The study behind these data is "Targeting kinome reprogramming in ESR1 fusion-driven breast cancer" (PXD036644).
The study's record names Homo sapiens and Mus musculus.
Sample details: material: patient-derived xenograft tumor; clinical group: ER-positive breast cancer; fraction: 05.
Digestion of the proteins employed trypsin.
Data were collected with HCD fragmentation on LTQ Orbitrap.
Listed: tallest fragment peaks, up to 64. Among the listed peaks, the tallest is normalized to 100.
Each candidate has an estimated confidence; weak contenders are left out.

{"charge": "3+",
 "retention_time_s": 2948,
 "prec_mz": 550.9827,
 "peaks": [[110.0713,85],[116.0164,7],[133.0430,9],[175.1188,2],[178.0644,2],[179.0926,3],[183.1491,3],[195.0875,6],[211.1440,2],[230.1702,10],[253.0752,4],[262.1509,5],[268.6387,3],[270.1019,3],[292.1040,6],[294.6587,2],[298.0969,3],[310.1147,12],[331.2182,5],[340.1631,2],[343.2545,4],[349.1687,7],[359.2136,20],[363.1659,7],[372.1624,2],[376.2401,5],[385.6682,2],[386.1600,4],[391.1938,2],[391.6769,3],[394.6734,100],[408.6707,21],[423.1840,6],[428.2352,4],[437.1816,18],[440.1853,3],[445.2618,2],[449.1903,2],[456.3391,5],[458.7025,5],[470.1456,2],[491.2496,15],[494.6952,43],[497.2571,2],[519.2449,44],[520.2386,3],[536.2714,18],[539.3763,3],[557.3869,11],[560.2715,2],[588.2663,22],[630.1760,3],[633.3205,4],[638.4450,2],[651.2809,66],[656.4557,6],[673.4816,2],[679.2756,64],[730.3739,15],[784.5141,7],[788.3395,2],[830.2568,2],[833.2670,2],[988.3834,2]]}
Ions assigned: 175.1188 y(1), 262.1509 y(2), 391.1938 y(3), 520.2386 y(4), 633.3205 y(5), 730.3739 y(6), 343.2545 b(1), 456.3391 b(2), 557.3869 b(3), 656.4557 b(4), 784.5141 b(5), 539.3763 b(3)-H2O, 638.4450 b(4)-H2O, 110.0713 Imm-H, 230.1702 whole tag
Best candidate: [TMT6plex]-LLTVQHPLEESR
Match probability: 0.99
PTMs: a TMT 6/10/11-plex tag on the N-terminus
Elemental formula: C70[13C]4H124N19[15N]O22
Error: -2.5 ppm
Bond coverage: 11 of 11
Precursor neutral mass: 1649.926 Da
Order not shown by the fragments: none